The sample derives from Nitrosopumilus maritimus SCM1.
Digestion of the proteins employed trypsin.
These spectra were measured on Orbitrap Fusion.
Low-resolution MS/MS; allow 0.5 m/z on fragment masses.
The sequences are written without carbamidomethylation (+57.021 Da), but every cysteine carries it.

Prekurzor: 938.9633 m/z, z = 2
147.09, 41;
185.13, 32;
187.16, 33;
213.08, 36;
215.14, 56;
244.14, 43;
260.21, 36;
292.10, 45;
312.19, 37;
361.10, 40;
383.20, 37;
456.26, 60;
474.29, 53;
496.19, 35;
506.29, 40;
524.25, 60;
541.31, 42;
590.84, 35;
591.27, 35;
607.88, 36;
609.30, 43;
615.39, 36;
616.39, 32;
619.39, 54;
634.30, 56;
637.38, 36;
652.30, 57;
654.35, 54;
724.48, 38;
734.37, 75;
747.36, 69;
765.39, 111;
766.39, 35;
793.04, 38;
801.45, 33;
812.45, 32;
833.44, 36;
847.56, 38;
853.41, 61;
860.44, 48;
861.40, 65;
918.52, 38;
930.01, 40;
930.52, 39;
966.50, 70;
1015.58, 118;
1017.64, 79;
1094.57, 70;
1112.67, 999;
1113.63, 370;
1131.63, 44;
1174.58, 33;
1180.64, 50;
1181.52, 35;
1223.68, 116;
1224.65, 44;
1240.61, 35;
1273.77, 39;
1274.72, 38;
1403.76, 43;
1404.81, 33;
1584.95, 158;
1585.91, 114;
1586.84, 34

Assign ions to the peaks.
y1 +K: 147.09
y2 +I: 260.21
y6: 734.37
y7 +L: 847.56
y8 +A: 918.52
y9 +P: 1015.58
y10 +P: 1112.67
y11 +Q: 1240.61
y12 +Y: 1403.76
b2 +IT: 215.14
b5 +GSD: 474.29
b6 +Y: 637.38
b7 +Q: 765.39
y5-H2O: 615.39
y10-H2O: 1094.57
y11-NH3: 1223.68
b5-H2O: 456.26
b6-H2O: 619.39
b7-H2O: 747.36
a2: 187.16
a3: 244.14
a6: 609.30
precursor-H2O++: 930.01
b7 13C: 766.39
y10 13C: 1113.63
y11-NH3 13C: 1224.65
y12 13C: 1404.81

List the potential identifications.
ITGSDYQPPALTEDEIK
ID confidence: high
Other candidates: none in contention

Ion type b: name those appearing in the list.
b2, b5, b6 and b7.

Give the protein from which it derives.
CBS domain containing protein (Nmar_1007, A9A3H1), residues 153 to 169.